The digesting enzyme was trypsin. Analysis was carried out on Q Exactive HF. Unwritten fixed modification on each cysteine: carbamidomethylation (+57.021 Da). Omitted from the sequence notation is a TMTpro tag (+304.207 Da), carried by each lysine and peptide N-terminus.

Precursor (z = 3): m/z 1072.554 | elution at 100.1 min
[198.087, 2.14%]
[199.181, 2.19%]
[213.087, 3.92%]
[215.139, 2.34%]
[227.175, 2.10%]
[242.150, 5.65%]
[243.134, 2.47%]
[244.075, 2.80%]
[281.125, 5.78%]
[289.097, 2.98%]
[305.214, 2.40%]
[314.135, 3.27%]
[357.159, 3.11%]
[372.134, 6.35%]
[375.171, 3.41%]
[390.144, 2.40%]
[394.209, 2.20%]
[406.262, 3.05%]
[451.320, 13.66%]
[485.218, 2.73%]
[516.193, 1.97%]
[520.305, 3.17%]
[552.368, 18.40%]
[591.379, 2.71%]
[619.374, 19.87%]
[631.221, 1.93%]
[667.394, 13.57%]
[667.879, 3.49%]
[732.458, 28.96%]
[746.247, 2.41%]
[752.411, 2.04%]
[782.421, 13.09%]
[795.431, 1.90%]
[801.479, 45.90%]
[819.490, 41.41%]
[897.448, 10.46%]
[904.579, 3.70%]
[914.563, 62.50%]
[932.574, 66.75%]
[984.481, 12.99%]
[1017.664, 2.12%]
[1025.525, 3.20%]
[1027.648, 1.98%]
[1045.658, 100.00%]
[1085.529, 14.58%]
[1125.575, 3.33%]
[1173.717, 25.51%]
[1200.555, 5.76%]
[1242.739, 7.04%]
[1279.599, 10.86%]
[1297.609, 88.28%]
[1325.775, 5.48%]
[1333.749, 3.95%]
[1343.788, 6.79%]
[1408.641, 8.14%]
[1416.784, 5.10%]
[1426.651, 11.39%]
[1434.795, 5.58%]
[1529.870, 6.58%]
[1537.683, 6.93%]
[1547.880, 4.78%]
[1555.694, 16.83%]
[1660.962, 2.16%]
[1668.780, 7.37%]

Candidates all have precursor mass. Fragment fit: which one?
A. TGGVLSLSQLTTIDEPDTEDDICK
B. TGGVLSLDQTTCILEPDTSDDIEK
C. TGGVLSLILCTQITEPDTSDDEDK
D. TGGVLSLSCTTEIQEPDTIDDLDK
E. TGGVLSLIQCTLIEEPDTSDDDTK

Choose E, TGGVLSLIQCTLIEEPDTSDDDTK. Looking at matched b and y ions, we get 7 for A, 7 for B, 12 for C, 7 for D and 24 for E.

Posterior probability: 99%
Annotation: int. LI-28 (199.181) | int. PD (213.087) | int. TL (215.139) | int. LI (227.175) | int. IQ (242.150) | int. IE (243.134) | int. QC (289.097) | intact tag (305.214) | int. PDT (314.135) | int. CTL-18 (357.159) | int. QCT-18 (372.134) | int. CTL (375.171) | int. QCT (390.144) | b1 (406.262) | y1 (451.320) | int. PDTSD (516.193) | b3 (520.305) | y2 (552.368) | a4 (591.379) | b4 (619.374) | int. PDTSDD (631.221) | y3 (667.394) | b5 (732.458) | y4 (782.421) | b6-18 (801.479) | b6 (819.490) | y5 (897.448) | a7 (904.579) | b7-18 (914.563) | b7 (932.574) | y6 (984.481) | a8 (1017.664) | b8-18 (1027.648) | b8 (1045.658) | y7 (1085.529) | b9 (1173.717) | y8 (1200.555) | y9-18 (1279.599) | y9 (1297.609) | b10 (1333.749) | y10-18 (1408.641) | b11-18 (1416.784) | y10 (1426.651) | b11 (1434.795) | b12-18 (1529.870) | y11-18 (1537.683) | b12 (1547.880) | y11 (1555.694) | b13 (1660.962) | y12 (1668.780)